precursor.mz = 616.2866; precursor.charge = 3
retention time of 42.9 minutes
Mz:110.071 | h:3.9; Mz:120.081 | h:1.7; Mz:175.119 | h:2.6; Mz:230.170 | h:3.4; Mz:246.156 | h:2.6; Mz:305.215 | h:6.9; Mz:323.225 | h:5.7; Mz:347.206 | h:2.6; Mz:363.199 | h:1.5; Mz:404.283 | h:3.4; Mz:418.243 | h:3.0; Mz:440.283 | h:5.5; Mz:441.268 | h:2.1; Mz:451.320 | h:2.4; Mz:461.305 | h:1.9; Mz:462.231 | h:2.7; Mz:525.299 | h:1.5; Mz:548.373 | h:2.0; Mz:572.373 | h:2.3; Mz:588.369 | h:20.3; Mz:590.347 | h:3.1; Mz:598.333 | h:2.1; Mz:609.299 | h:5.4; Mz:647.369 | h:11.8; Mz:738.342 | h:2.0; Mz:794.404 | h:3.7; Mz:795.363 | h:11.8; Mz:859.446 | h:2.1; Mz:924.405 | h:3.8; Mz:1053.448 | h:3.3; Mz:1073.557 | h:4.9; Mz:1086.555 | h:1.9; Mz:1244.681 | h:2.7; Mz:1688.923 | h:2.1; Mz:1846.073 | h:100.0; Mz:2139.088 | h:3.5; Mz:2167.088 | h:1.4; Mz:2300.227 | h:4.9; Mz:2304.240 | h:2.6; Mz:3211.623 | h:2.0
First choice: (tmtpro)-VGEGM(ox)EEGEFSEAR
Reliability: almost certain
Runners-up: none
Formula: C70[13C]7H120N18[15N]2O30S
Precursor mass error: +0.2 ppm
Share of listed intensity explained: 27%
Bonds covered: 12 of 13
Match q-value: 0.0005
Measured neutral mass: 1845.838 Da
Order not fixed by the main ion series: S11-E12
Assigned peaks: Imm-F at 120.08; y1 at 175.12; y2 at 246.16; tag ion at 305.22; b1 at 404.28; b2 at 461.31; y4 at 462.23; b3 at 590.35; y5 at 609.30; b4 at 647.37; y6 at 738.34; b5 at 794.40; y7 at 795.36; b6-CH4SO at 859.45; y8 at 924.41; y9 at 1053.45

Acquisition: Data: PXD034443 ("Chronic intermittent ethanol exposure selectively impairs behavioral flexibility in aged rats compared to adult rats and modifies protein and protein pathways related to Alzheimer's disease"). Organism(s): Rattus norvegicus. The sample: material: hippocampus; time: aged (70 weeks old at start); tmt mix: ethanol gavage and water gavage rats; fraction: 1. Peptides were generated by digestion with trypsin. Source instrument: Q Exactive HF.